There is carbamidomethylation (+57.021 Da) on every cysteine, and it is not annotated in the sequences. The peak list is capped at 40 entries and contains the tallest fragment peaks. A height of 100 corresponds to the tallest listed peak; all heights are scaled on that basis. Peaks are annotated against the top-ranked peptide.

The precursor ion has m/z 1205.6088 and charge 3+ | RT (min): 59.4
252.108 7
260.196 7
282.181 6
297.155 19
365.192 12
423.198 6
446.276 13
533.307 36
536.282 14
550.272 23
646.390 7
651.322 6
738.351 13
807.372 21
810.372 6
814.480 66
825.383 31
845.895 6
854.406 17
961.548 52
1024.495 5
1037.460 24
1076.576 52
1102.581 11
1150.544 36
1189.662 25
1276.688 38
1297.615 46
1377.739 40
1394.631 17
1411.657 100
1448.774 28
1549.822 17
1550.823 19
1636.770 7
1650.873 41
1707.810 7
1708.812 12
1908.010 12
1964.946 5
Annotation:
260.196: y2
446.276: y3
533.307: y4
646.390: y5
814.480: y7
961.548: y8
1076.576: y9
1189.662: y10
1276.688: y11
1377.739: y12
1448.774: y13
1549.822: y14
1650.873: y15
1908.010: y18
1102.581: y21 2+
252.108: b2
365.192: b3
550.272: b5
651.322: b6
738.351: b7
825.383: b8
1037.460: b10
1150.544: b11
1297.615: b12
1411.657: b13
1636.770: b15
1707.810: b16
854.406: b16 2+
1964.946: b19
807.372: b8-H2O
1394.631: b13-NH3
810.372: b15-NH3 2+
845.895: b16-NH3 2+
1024.495: b20-H2O 2+
282.181: internal-PAL
297.155: internal-PQA
1550.823: y14 iso1
1708.812: b16 iso1
Matches:
1) HNIGQTSSPDIFNPQAGSITTATSLDFPALSWLK | 0.99
Modified residues: none | Calculated mass: 3613.8053 Da | Precursor mass error: -0.2 ppm | Bonds covered: 25 of 33 | Neutral mass: 3613.805 Da

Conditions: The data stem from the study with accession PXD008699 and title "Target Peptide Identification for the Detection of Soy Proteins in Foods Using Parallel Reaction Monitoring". The sample was sourced from Glycine max. Soy ingredients extracted in 50 mM Tris-HCl pH 8.6 with 6 M urea, 20 mM DTT, 1% PVPP; in-solution trypsin digestion, C18 spin column cleanup; LC-MS/MS top 10 data-dependent acquisition on Q Exactive Plus Orbitrap. Conditions of this sample: material: seed (soy ingredient); extract: Tris-HCl urea DTT PVPP buffer, tryptic digest. Peptides were produced with trypsin as the protease. Note that fragmentation was by HCD.